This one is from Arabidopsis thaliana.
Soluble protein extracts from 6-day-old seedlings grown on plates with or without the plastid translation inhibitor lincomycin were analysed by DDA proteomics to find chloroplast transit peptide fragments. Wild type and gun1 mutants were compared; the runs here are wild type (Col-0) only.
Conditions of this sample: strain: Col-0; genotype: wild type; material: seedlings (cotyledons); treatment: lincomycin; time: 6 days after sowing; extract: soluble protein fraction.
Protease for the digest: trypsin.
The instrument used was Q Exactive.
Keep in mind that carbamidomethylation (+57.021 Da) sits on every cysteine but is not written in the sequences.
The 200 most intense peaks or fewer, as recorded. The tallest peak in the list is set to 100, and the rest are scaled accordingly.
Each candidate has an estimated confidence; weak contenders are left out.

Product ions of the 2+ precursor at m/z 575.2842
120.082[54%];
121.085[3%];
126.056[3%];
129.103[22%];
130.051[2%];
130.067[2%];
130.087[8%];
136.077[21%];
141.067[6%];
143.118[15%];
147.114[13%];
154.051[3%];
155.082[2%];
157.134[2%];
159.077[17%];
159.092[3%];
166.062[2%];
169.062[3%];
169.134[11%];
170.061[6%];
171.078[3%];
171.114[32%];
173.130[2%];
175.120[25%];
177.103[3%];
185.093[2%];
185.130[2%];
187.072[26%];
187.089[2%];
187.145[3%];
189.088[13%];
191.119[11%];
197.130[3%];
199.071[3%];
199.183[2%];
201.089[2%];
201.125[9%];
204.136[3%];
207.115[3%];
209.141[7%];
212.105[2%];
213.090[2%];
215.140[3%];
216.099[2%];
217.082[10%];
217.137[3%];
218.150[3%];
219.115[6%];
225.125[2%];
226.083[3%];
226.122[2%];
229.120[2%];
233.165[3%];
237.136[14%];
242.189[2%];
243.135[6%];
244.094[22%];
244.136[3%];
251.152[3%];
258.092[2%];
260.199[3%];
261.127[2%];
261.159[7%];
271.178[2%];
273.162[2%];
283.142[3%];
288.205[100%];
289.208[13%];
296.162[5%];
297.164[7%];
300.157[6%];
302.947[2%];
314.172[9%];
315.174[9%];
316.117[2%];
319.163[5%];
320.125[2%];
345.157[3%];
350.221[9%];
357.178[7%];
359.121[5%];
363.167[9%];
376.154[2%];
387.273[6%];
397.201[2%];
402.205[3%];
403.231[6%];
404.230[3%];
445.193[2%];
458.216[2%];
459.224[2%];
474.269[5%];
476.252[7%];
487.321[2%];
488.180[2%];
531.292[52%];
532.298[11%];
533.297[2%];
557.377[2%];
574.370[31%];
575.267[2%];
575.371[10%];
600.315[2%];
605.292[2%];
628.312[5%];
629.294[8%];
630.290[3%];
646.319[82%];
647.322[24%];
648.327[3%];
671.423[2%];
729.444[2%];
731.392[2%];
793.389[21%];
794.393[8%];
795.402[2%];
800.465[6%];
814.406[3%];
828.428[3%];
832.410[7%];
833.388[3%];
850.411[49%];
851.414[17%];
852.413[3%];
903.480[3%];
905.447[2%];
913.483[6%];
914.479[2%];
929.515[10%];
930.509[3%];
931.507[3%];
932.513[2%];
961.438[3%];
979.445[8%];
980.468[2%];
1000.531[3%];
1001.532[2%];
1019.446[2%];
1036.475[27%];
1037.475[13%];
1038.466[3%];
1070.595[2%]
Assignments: 288.205 -> y2, 646.319 -> y6, 120.082 -> imm. F, 531.292 -> y5, 850.411 -> y8, 171.114 -> b2, 1036.475 -> y10, 187.072 -> internal GE, 175.120 -> y1, 647.322 -> y6 iso1, 244.094 -> internal GEG, 793.389 -> y7, 159.077 -> internal GE-28, 851.414 -> y8 iso1, 143.118 -> a2, 1037.475 -> y10 iso1, 289.208 -> y2 iso1, 532.298 -> y5 iso1, 201.125 -> internal DL-28, 629.294 -> y6-17, 979.445 -> y9, 794.393 -> y7 iso1, 357.178 -> b4, 300.157 -> b3, 403.231 -> y3, 474.269 -> y4, 628.312 -> y6-18, 359.121 -> internal N[+0.9840]GAD, 121.085 -> imm. F iso1, 961.438 -> y9-18, 169.062 -> internal GE-18, 226.083 -> internal GEG-18, 833.388 -> y8-17, 852.413 -> y8 iso2, 648.327 -> y6 iso2, 795.402 -> y7 iso2, 271.178 -> y2-17, 1019.446 -> y10-17, 397.201 -> y7^2, 320.125 -> internal GFN[+0.9840], 533.297 -> y5 iso2, 229.120 -> internal DL
First choice: LGEGFN[+0.9840]GADLR
Reliability: 0.99
Modifications: deamidation on N6 | Chemical formula: C49H76N14O18 | Intensity explained: 61% | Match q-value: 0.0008 | Source protein: 26S proteasome regulatory subunit S10B homolog B (RPT4B, Q9MAK9) | Residues: 340-350 | Neutral mass: 1148.554 Da | Order taken from the database: none